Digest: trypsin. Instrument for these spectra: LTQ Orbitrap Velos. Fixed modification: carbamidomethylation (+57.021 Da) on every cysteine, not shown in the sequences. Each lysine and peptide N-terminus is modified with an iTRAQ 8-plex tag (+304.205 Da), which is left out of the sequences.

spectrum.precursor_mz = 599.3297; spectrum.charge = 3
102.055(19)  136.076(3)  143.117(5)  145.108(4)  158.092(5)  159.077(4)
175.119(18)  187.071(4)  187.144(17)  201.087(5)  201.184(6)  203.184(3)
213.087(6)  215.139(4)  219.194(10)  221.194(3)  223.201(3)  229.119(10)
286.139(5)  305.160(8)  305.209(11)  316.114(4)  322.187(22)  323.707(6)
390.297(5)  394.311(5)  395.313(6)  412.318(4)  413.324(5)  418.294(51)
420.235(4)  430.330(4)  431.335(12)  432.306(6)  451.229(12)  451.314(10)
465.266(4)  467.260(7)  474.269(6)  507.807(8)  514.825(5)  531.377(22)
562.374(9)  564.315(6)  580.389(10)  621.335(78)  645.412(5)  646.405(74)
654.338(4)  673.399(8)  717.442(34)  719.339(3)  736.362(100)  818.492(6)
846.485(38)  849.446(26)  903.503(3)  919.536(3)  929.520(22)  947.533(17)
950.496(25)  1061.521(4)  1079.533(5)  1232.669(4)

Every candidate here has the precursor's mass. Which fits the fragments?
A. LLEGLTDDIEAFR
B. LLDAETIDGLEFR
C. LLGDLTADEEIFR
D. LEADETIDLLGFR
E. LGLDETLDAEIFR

B - LLDAETIDGLEFR.

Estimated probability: 0.99
Peak identities:
| m/z | ion |
|---|---|
| 102.055 | Imm-E |
| 158.092 | y1-NH3 |
| 159.077 | DA-CO internal |
| 175.119 | y1 |
| 187.071 | DA internal |
| 187.144 | TI-CO internal |
| 201.087 | AE internal |
| 215.139 | TI internal |
| 229.119 | LD internal |
| 286.139 | IDG internal |
| 305.160 | y2-NH3 |
| 316.114 | DAE internal |
| 322.187 | y2 |
| 390.297 | a1 |
| 418.294 | b1 |
| 451.229 | y3 |
| 531.377 | b2 |
| 564.315 | y4 |
| 621.335 | y5 |
| 646.405 | b3 |
| 717.442 | b4 |
| 719.339 | y6-NH3 |
| 736.362 | y6 |
| 818.492 | a5 |
| 846.485 | b5 |
| 849.446 | y7 |
| 919.536 | a6 |
| 929.520 | b6-H2O |
| 947.533 | b6 |
| 950.496 | y8 |
| 1061.521 | y9-H2O |
| 1079.533 | y9 |
| 1232.669 | b9 |